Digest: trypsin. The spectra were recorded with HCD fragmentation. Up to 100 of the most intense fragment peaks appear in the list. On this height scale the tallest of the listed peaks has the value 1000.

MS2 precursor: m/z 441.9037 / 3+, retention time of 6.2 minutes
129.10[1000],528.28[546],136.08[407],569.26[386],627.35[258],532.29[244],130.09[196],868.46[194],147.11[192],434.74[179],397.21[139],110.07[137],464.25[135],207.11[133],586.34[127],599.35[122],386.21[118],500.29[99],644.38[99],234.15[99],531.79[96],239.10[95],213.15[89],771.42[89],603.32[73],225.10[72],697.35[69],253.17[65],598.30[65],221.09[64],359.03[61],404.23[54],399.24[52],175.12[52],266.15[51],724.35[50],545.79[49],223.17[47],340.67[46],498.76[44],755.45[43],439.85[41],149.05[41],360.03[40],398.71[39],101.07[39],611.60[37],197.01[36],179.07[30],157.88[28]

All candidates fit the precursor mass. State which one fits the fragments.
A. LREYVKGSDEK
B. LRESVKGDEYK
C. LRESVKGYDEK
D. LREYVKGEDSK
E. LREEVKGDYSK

Choose E, LREEVKGDYSK. Matched b and y fragment ions: 2 for A, 2 for B, 2 for C, 4 for D and 11 for E.

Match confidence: near certain
Peaks accounted for: {"129.10": "y1-H2O+", "528.28": "b4+", "136.08": "imm(Y)", "569.26": "y5+", "627.35": "b5+", "130.09": "y1-NH3+", "147.11": "y1+", "397.21": "y3+", "464.25": "b8++", "599.35": "a5+", "500.29": "a4+", "234.15": "y2+", "697.35": "y6+", "253.17": "b2-NH3+", "399.24": "b3+", "340.67": "y6-NH3++", "755.45": "b6+", "398.71": "y7++"}